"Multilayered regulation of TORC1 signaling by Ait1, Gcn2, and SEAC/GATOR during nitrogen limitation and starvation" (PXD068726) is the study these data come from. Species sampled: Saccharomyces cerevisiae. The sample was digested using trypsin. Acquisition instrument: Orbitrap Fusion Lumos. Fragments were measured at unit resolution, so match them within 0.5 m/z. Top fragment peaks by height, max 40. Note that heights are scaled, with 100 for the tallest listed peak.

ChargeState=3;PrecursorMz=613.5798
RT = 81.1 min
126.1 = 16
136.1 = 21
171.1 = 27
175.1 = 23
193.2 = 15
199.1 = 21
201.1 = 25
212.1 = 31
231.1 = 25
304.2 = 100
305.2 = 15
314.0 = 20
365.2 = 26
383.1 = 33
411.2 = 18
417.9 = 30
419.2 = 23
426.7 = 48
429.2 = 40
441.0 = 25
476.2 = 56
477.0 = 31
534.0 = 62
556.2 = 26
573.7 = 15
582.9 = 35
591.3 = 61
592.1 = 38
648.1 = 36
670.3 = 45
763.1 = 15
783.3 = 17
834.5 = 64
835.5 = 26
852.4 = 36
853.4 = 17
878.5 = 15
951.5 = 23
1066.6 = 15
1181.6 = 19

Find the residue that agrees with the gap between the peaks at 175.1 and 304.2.
Observed 129.1, residue mass 129.0, matched to glutamate (E).

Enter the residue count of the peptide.
Its length is 15 residues.

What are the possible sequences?
* ESDDLDDVS[+79.9663]LNHDER: high, 99%

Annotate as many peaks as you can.
y2 (304.2) | y9-H3PO4^2+ (534.0) | y10-H3PO4^2+ (591.3) | y7-H3PO4^2+ (426.7) | y5 (670.3) | b4-H2O (429.2) | y7-H3PO4 (852.4) | y9^2+ (582.9) | y4 (556.2) | y1 (175.1) | y3 (419.2) | y8-H3PO4 (951.5) | b2-H2O (199.1) | b3-H2O (314.0) | y10-H3PO4 (1181.6) | y7-H3PO4 M+1 (853.4) | y6 (783.3) | y13-H3PO4^2+ (763.1)

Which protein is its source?
GRASP65 homolog protein 1 (GRH1, Q04410), residues 147 to 161.